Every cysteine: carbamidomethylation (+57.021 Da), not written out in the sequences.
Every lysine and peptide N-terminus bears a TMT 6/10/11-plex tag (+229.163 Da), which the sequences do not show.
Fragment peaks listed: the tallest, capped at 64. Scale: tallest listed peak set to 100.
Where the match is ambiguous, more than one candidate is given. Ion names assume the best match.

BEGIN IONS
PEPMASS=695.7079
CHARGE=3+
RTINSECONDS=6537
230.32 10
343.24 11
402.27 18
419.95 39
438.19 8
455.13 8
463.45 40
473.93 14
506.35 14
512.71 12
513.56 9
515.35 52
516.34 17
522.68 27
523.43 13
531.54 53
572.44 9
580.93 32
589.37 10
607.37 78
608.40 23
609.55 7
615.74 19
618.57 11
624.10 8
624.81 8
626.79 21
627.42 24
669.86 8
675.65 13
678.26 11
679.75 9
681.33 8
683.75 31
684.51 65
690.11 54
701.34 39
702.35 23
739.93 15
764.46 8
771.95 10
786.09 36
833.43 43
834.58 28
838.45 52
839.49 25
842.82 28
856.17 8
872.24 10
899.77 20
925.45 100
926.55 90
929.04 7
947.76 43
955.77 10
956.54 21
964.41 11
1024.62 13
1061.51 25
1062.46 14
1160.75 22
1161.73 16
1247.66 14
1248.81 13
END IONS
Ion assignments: y7 (925.45), b3 (607.37), b7++ (531.54), y6 (838.45), y4 (515.35), b5 (833.43), y7++ (463.45), y6++ (419.95), y5 (701.34), b11++ (786.09), b8++ (580.93), b5 13C (834.58), b7 (1061.51), y6 13C (839.49), y5 13C (702.35), b3 13C (608.40), b8 (1160.75), y10++ (626.79), b13++ (899.77), y3 (402.27), y4 13C (516.34), b8 13C (1161.73), y12++ (739.93), b2 (506.35), b7 13C (1062.46), b9 (1247.66), b9 13C (1248.81), y8 (1024.62), y8++ (512.71), b1 (343.24), b3-H2O (589.37), y14++ (872.24), b9++ (624.81)
Best candidate: LYTPENNVSHWINIR [firm]
Modifications: only the fixed ones; Calculated monoisotopic mass: 2084.1006 Da; Mass error: +0.6 ppm; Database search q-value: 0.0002; Protein match: Phosphatidylserine synthase (PAPYR_789, A0ABQ8UYB4); Position in protein: 133-147; Species: Paratrimastix pyriformis; Observed mass: 2084.102 Da

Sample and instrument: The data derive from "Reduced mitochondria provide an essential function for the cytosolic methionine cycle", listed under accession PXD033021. The biological source of the sample is Paratrimastix pyriformis. Recorded for this sample: material: cells; tmt channels: differential centrifugation subcellular fractions (LOPIT). Proteins were digested with trypsin. Instrument used: Orbitrap Fusion. Fragmentation used: CID. The fragment scans are low resolution (about ±0.5 m/z).